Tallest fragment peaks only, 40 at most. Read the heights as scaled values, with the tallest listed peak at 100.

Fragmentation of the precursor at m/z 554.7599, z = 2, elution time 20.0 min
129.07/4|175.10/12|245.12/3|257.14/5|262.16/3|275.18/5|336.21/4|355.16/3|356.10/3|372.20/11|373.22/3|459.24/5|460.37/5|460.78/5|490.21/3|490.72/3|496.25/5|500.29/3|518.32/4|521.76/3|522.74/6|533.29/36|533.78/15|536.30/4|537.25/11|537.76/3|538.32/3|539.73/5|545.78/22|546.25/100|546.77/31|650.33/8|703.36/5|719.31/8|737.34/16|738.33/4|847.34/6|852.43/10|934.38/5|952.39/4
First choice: [Carbamyl]-GRDSPYQSR (confidence 75%)
Measured neutral mass: 1107.505 Da
Peak assignments: {"p-H2O^2+": 546.25, "y6": 737.34, "y1": 175.10, "b3": 372.20, "y7": 852.43, "y5": 650.33, "b6": 719.31, "b7": 847.34, "b8": 934.38, "b4": 459.24, "b2": 257.14, "y4-NH3": 536.30, "y6 13C": 738.33, "b3-NH3": 355.16, "y2-NH3": 245.12, "y2": 262.16}

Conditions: The sample was sourced from Homo sapiens. Digestion was done with trypsin. Measured on Orbitrap Fusion Lumos (HCD). Fragments were measured at unit resolution, so match them within 0.5 m/z.